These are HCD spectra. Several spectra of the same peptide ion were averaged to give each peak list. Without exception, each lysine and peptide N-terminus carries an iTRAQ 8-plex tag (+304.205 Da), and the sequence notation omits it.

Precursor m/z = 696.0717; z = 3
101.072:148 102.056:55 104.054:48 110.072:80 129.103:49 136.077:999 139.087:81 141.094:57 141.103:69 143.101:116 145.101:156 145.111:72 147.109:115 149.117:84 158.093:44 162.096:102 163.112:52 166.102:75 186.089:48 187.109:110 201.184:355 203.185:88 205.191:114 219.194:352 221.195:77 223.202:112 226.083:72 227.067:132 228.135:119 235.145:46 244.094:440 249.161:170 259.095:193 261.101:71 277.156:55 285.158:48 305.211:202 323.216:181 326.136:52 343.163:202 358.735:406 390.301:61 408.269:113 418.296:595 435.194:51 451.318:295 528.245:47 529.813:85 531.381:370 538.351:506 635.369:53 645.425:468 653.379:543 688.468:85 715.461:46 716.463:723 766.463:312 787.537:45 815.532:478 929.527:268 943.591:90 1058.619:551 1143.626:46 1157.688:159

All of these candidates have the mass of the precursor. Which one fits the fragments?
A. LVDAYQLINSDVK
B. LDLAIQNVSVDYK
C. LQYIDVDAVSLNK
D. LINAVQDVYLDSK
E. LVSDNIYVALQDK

Option D, LINAVQDVYLDSK. Matched b and y ions by option: 2 for A, 2 for B, 2 for C, 14 for D and 2 for E.

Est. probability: 99%
Peak assignments: {"451.318": "y1", "538.351": "y2", "653.379": "y3", "766.463": "y4", "929.527": "y5", "1143.626": "y7", "418.296": "b1", "531.381": "b2", "645.425": "b3", "716.463": "b4", "815.532": "b5", "943.591": "b6", "1058.619": "b7", "1157.688": "b8", "635.369": "y3-H2O", "390.301": "a1", "688.468": "a4", "787.537": "a5", "158.093": "internal NA-CO", "186.089": "internal NA", "228.135": "internal IN", "244.094": "internal QD", "249.161": "internal YL-CO", "277.156": "internal YL", "285.158": "internal NAV", "343.163": "internal VQD", "101.072": "imm(Q)", "136.077": "imm(Y)", "305.211": "intact tag"}